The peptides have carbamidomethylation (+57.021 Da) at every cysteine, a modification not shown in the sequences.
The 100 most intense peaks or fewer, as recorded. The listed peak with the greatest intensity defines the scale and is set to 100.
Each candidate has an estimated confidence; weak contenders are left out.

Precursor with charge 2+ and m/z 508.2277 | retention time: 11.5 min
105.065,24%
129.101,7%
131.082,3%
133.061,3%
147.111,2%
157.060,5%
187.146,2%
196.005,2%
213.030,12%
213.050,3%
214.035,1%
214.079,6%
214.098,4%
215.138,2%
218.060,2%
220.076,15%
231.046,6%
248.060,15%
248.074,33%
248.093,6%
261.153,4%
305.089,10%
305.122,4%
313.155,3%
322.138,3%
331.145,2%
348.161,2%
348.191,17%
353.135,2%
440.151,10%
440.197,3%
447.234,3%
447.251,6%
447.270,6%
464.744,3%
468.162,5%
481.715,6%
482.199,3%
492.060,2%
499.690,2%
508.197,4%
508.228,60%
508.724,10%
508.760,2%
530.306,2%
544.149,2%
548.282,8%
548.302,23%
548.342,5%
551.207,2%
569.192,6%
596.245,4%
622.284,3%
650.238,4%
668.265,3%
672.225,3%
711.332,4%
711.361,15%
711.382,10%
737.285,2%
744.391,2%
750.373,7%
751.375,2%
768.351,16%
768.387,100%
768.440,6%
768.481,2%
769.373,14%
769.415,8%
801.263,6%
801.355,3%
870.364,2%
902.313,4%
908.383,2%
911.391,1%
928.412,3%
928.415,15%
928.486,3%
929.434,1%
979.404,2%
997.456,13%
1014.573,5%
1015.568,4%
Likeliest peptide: SCGYTVSNK - confident, 99%
Elemental formula: C41H66N12O16S; Calculated mass: 1014.4440 Da; Mass error: -3.1 ppm; Bond coverage: 8 of 8; Observed mass: 1014.441 Da; Stretches of unproven order: none
Assigned peaks: y1 (147.111), y2 (261.153), y3 (348.191), y4 (447.251), y5 (548.302), y6 (711.361), y7 (768.387), y8 (928.415), b2 (248.074), b3 (305.089), b4 (468.162), b5 (569.192), b6 (668.265), y1-18 (129.101), y7-18 (750.373), y8-17 (911.391), b7-18 (737.285), a2 (220.076), precursor^2 (508.228), GYT internal (322.138), y7-18 iso1 (751.375)

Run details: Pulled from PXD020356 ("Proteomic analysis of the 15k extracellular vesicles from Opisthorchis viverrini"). Sampled organism(s): Opisthorchis viverrini. Enzyme: trypsin. What were the spectra measured on? TripleTOF 6600.